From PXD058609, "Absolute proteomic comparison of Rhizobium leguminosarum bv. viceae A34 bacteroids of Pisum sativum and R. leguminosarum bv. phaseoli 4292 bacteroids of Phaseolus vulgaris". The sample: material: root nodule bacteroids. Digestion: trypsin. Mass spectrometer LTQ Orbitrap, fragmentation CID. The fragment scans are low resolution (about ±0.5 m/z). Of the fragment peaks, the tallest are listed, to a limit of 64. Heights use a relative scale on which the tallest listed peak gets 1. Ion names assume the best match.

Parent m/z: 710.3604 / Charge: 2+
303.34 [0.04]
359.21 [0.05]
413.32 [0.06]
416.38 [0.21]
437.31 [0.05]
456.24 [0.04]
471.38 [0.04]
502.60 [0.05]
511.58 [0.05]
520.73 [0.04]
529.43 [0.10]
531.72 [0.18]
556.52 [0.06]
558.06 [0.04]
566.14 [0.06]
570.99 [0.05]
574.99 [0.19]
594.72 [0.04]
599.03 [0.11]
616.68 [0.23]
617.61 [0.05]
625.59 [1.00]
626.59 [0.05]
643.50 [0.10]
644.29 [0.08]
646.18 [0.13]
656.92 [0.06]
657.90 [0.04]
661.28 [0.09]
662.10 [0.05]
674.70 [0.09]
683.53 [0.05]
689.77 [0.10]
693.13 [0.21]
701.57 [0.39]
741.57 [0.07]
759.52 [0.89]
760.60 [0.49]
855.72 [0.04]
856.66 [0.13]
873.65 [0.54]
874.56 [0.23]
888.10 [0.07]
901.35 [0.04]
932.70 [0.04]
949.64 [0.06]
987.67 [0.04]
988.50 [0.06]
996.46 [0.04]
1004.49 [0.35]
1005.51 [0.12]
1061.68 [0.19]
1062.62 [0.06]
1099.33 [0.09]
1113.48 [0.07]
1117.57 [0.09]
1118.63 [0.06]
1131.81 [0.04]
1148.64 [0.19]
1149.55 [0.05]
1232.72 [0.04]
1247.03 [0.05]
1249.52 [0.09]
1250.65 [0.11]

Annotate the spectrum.
303.34 y2 | 359.21 b4 | 416.38 y3 or b5 | 437.31 y7(2+) | 529.43 b6-H2O | 531.72 y9(2+) or y4 | 574.99 y10(2+) | 625.59 y11(2+) | 643.50 b7-H2O | 661.28 b7 | 662.10 b7 iso1 | 701.57 precursor-H2O(2+) | 759.52 y6 | 760.60 y6 iso1 | 856.66 y7-NH3 | 873.65 y7 | 874.56 y7 iso1 | 1004.49 y8 or b10 | 1061.68 y9 | 1062.62 y9 iso1 | 1117.57 b11 | 1118.63 b11 iso1 | 1148.64 y10 | 1149.55 y10 iso1 | 1232.72 y11-NH3 | 1249.52 y11

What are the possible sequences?
1) AVTSGMNPMDLKR (prob. 99%)

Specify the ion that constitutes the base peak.
At m/z 625.59 the ion is y11(2+), which denotes the last 11 residues (TSGMNPMDLKR), charge 2+.

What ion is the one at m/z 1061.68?
mz=1061.68; ion=y9; description=the last 9 residues (GMNPMDLKR), charge 1+